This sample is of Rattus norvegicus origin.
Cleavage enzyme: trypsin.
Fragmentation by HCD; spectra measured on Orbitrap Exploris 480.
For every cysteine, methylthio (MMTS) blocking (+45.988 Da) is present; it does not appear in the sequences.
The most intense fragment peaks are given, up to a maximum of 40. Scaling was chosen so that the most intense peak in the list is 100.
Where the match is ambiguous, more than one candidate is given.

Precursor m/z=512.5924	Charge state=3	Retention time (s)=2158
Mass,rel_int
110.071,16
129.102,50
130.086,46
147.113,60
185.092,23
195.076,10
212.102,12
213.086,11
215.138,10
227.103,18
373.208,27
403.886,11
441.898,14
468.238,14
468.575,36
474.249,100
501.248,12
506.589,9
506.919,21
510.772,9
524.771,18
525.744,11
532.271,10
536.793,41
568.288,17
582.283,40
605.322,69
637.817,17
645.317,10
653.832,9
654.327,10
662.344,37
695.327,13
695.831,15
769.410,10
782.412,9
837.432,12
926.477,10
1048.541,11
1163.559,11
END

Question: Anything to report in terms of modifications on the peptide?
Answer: No modifications to list.

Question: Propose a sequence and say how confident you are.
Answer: DPNHFRPEGLPEK (0.99)

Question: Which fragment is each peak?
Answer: 147.113 y1; 373.208 y3; 769.410 y7; 536.793 y9++; 605.322 y10++; 403.886 y10+++; 662.344 y11++; 441.898 y11+++; 474.249 y12+++; 213.086 b2; 525.744 b9++; 1163.559 b10; 582.283 b10++; 695.327 b12++; 129.102 y1-H2O; 130.086 y1-NH3; 653.832 y11-NH3++; 195.076 b2-H2O; 185.092 a2; 506.589 p-H2O+++; 506.919 p-NH3+++; 212.102 internal PN; 227.103 internal PE; 110.071 immonium H; 695.831 b12++ iso1